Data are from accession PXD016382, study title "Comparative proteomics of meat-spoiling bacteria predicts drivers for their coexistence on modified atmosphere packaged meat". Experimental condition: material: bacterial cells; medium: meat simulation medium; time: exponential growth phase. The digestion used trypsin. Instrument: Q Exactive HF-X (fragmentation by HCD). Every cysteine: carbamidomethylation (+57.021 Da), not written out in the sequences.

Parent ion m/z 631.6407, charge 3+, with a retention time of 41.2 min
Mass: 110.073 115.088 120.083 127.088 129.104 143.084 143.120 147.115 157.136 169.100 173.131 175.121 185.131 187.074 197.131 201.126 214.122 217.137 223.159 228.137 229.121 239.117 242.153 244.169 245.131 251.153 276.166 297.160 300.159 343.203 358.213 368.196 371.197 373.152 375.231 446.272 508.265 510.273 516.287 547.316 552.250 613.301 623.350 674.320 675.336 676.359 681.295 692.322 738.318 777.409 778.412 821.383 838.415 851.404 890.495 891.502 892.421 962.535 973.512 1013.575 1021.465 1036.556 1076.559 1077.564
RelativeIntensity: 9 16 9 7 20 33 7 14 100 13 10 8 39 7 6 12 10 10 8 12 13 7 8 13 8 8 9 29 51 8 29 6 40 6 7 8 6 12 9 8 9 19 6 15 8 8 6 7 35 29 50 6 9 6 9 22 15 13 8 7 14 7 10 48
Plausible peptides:
* AAAPAQPFSSNLGEM(+15.99)ETR - 0.99
Elemental formula: C79H125N23O29S
Matched intensity: 17%
Bond coverage: 8 of 17
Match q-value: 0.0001
Protein: Dihydrolipoamide acetyltransferase component of pyruvate dehydrogenase complex (RAK27_16750, A0AAW9K7Y3)
Position in protein: 296-313
Measured neutral mass: 1891.900 Da
Fragment assignments:
* 175.121 = y1
* 552.250 = y4
* 681.295 = y5
* 738.318 = y6
* 851.404 = y7
* 692.322 = y12^2
* 143.084 = b2
* 214.122 = b3
* 510.273 = b6
* 674.320 = y6-64
* 115.088 = a2
* 120.083 = immonium F
Probable second peptide in the scan: AIDAITETAVEK/2 at m/z 630.85, with y1 147.115, b2 185.131, b3 300.159, b4 371.197, y3 375.231, y5 547.316, y6 676.359, y7 777.409, y8 890.495, y10 1076.559